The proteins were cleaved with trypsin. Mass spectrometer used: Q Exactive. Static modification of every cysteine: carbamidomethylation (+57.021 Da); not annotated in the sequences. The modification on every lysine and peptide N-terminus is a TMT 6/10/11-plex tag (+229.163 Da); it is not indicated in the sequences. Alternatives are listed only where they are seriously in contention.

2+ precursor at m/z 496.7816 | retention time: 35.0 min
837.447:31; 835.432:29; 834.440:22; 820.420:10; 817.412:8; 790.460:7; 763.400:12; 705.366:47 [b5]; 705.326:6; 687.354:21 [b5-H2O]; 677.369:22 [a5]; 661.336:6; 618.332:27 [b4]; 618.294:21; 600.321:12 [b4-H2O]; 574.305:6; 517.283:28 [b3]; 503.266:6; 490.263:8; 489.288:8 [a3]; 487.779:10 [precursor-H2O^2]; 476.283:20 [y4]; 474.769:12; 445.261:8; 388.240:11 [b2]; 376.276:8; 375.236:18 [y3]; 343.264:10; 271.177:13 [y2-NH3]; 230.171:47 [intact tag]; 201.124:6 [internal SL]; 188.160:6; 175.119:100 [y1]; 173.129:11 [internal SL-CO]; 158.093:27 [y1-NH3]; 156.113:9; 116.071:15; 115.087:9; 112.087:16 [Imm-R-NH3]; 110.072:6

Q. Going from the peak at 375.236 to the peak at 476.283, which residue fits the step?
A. It works out to 101.047, which fits threonine (T) (residue mass 101.048).

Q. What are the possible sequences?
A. GTETSLR
Confidence in the match: probable
Close rivals: none in contention

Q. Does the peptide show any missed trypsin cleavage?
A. Zero.

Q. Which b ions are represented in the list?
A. b2, b3, b4 and b5.

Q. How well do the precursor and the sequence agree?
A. We calculate m/z 496.7823, so the error is -1.5 ppm.

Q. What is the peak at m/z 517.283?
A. Identity of m/z 517.283: b3 - the first 3 residues (GTE), charge 1+.